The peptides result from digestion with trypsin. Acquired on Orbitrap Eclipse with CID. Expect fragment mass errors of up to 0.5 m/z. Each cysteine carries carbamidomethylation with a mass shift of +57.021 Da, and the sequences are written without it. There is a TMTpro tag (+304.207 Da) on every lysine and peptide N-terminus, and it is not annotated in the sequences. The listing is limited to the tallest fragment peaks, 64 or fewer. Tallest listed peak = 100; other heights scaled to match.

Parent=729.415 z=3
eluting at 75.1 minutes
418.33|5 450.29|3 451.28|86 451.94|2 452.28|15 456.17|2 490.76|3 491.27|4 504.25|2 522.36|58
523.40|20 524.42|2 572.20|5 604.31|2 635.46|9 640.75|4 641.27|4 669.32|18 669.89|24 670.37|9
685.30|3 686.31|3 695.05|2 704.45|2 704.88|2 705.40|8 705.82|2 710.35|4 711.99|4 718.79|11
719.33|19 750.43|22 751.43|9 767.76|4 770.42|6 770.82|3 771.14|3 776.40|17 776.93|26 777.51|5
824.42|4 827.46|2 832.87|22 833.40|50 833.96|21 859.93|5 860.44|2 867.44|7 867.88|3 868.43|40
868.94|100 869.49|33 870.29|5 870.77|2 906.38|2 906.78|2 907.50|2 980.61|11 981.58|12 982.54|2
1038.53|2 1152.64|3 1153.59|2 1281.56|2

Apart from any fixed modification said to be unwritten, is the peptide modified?
No modification to report.

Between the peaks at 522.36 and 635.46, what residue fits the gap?
The difference is 113.10, which corresponds to leucine or isoleucine (L/I), residue mass 113.08.

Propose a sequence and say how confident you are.
1) IQASYIGDQGVDLAK: 99%

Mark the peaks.
451.28 → y1 +K
522.36 → y2 +A
635.46 → y3 +L
750.43 → y4 +D
418.33 → b1 +I
704.45 → b4 +QAS
867.44 → b5 +Y
980.61 → b6 +I
1152.64 → b8 +GD
640.75 → b9^2 +Q
669.32 → b10^2 +G
719.33 → b11^2 +V
833.40 → b13^2 +DL
868.94 → b14^2 +A
776.40 → b12^2 or y12-18^2
523.40 → y2 M+1
751.43 → y4 M+1
1153.59 → b8 M+1

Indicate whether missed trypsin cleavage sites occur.
There are none.

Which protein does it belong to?
ATP-dependent zinc metalloprotease FtsH (ftsH, A0A291QCN8), residues 69 to 83.

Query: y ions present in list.
y1, y2, y3 and y4.